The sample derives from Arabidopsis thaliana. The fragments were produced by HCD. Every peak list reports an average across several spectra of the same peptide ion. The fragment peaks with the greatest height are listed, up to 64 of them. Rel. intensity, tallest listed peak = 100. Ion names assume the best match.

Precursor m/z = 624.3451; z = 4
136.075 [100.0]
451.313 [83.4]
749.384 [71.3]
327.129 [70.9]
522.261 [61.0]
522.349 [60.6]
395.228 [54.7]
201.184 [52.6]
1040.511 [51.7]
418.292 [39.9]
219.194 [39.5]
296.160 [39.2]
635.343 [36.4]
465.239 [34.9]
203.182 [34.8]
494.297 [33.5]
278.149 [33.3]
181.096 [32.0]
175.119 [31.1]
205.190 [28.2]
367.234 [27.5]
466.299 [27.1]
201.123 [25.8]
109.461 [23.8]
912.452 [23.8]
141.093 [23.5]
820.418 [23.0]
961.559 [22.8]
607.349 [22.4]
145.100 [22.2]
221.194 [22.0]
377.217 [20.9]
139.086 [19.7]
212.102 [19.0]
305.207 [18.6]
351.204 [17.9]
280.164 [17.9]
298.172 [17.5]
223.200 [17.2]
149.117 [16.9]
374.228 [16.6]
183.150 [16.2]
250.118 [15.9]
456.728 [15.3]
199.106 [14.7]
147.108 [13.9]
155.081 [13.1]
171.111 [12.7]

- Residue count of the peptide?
  Residue count: 18.

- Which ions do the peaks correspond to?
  {"451.313": "y1", "522.349": "y2", "961.559": "y7", "465.239": "b1", "522.261": "b2", "635.343": "b3", "749.384": "b4", "912.452": "b5", "1040.511": "b6", "607.349": "a3", "155.081": "PG internal", "171.111": "GI internal", "181.096": "PT-H2O internal", "199.106": "PT internal", "201.123": "TV internal", "212.102": "PGG internal", "278.149": "PPT-H2O internal", "280.164": "PTV-H2O internal", "296.160": "PPT internal", "298.172": "PTV internal", "327.129": "PGGD internal", "395.228": "PPTV internal", "494.297": "PPTVV internal", "136.075": "imm(Y)", "305.207": "whole tag"}

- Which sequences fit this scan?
  [iTRAQ8plex]-C[Carbamidomethyl]GINYQPPTVVPGGDLAK[iTRAQ8plex], 0.99

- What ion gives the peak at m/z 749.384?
  At m/z 749.384 the ion is b4, which denotes the first 4 residues (CGIN), charge 1+.

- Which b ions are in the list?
  b1, b2, b3, b4, b5 and b6.

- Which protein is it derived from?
  Tubulin alpha-2 chain (TUBA2, B9DGT7), residues 353 to 370; it is shared, with other genes numbering 4.

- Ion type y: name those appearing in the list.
  y1, y2 and y7.